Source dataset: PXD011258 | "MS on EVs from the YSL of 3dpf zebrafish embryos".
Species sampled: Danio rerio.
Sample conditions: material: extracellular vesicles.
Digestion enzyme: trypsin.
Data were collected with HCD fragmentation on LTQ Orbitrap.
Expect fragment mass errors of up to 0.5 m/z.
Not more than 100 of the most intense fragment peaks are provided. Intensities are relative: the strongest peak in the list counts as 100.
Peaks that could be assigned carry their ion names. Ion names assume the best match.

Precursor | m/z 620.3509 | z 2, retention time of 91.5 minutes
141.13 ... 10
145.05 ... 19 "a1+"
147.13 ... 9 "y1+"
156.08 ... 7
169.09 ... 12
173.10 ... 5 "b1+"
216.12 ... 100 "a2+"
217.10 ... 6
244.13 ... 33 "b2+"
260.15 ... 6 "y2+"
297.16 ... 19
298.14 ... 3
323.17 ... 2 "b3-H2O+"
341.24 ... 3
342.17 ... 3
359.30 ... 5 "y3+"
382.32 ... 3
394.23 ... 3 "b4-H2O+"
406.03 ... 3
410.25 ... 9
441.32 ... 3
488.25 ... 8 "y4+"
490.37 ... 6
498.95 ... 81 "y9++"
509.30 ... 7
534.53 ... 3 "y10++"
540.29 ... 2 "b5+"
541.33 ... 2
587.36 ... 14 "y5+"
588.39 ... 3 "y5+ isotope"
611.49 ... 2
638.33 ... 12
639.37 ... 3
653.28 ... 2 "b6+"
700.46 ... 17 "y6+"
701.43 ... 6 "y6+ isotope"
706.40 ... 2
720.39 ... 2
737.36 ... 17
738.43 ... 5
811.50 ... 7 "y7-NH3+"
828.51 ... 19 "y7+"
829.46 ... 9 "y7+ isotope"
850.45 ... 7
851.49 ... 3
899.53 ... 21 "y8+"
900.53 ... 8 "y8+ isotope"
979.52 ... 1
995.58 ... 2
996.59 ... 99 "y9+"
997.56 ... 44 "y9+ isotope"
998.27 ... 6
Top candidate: (+57.02)-DAPAQIVEVLK (prob. 0.60); alternatively D(+57.02)APAQIVEVLK (prob. 0.30)